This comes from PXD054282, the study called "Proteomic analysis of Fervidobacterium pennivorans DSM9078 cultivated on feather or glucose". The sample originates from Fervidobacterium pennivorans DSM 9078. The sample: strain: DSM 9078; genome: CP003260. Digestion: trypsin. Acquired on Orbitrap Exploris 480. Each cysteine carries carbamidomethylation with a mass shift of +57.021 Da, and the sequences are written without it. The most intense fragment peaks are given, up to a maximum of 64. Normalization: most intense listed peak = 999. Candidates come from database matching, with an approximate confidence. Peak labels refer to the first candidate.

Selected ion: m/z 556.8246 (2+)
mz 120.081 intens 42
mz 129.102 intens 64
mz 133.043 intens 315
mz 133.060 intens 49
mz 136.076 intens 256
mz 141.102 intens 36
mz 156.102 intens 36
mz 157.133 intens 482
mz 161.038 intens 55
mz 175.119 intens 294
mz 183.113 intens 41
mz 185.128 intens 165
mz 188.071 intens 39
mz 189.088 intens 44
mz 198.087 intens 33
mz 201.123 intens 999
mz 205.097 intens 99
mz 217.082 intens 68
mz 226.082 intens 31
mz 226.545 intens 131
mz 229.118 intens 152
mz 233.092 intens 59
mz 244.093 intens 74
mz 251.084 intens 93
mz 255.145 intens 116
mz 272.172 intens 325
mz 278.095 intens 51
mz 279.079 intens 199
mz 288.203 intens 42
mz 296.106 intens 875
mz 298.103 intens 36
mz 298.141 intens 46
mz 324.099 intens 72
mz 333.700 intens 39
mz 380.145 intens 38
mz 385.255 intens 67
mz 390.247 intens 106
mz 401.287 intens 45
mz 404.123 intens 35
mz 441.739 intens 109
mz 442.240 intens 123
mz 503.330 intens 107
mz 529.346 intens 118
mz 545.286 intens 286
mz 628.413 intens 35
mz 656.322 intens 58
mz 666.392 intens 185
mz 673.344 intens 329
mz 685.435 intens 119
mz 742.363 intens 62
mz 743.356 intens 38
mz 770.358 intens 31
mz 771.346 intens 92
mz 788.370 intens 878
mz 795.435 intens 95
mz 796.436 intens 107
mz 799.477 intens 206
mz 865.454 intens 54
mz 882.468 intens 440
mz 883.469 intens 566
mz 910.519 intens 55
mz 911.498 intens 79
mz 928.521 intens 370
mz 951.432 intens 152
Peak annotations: 157.133 (a2) | 928.521 (y8) | 175.119 (y1) | 799.477 (y7) | 185.128 (b2) | 685.435 (y6) | 529.346 (y4) | 911.498 (y8-NH3) | 910.519 (y8-H2O) | 401.287 (y3) | 288.203 (y2) | 628.413 (y5)
Candidate peptides:
* AIENGVQIIR (prob. 99%)
Modifications: none; Elemental formula: C48H85N15O15; Error: -0.3 ppm; Intensity explained: 19%; Protein: Pyruvate/oxaloacetate carboxyltransferase (Ferpe_2028, H9UEY2); Measured neutral mass: 1111.635 Da